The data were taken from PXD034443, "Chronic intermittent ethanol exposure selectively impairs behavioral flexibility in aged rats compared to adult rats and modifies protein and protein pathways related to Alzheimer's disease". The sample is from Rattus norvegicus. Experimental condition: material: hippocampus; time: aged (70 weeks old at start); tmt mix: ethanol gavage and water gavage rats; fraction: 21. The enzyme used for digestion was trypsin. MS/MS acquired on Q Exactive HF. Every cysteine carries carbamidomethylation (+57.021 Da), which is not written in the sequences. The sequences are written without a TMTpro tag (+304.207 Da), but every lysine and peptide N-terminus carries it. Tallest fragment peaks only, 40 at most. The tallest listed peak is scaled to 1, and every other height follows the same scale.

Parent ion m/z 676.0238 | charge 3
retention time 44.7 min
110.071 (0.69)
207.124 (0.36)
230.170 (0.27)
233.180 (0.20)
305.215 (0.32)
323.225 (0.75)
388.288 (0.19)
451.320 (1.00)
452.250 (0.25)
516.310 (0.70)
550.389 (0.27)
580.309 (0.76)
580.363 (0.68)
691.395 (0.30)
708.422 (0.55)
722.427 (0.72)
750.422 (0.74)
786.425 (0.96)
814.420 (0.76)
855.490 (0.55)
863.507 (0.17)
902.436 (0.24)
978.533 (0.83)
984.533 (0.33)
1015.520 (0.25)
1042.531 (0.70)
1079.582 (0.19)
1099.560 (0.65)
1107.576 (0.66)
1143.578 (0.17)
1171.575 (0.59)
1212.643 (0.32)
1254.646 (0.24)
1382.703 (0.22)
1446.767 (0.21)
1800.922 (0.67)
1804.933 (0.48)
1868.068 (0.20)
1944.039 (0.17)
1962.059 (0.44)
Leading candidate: M[+15.9949]QPHLDEFQEK
Confidence: 0.99
Runners-up: none
Mods: oxidation on M1; Theoretical neutral mass: 2025.0487 Da; Explained intensity: 71%; Bonds covered: 9 of 10; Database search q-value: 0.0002; Protein match: Apolipoprotein A-I (Apoa1, P04639); Residues: 120-130; Protein's organism: Rattus norvegicus; Observed mass: 2025.050 Da; Residues whose order the peaks leave open: P3-H4
Fragment matches: y1 (451.32) | a4 (786.43) | b6-CH4SO (978.53) | b4 (814.42) | b2 (580.31) | b4-CH4SO (750.42) | b2-CH4SO (516.31) | b6 (1042.53) | immonium H (110.07) | y2 (580.36) | b7-CH4SO (1107.58) | y6 (1099.56) | b7 (1171.58) | y4 (855.49) | y3 (708.42) | y5 (984.53) | cleaved tag (305.22) | y7 (1212.64) | y3-NH3 (691.40) | b1 (452.25) | b8-CH4SO (1254.65) | b9-CH4SO (1382.70) | y9 (1446.77) | b5-CH4SO (863.51) | a7 (1143.58)